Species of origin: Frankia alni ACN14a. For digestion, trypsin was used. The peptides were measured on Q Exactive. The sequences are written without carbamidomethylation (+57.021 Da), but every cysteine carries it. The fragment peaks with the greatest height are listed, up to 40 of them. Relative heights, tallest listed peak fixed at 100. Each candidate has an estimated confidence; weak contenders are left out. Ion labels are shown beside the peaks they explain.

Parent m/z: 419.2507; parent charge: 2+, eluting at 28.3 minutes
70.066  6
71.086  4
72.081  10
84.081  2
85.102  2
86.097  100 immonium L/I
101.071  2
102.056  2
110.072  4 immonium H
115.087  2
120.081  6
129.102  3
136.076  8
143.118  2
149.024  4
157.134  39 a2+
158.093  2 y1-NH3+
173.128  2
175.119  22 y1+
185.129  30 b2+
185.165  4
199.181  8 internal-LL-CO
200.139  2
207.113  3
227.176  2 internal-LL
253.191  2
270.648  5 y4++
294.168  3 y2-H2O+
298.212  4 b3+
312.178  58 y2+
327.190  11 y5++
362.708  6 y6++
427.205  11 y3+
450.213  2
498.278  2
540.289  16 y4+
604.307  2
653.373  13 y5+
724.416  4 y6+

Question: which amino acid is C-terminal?
R (arginine).

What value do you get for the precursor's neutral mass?
Multiplying (m/z − 1.00728) by 2 gives a neutral mass of 836.487 Da.

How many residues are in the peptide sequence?
It has 7 residues.

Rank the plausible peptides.
LALLDHR
ID confidence: high

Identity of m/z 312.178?
At m/z 312.178 the ion is y2+, which denotes the last 2 residues (HR), charge 1+.

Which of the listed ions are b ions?
b2 and b3.

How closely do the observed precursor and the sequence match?
The deviation from the calculated m/z of 419.2507 is 0.0 ppm.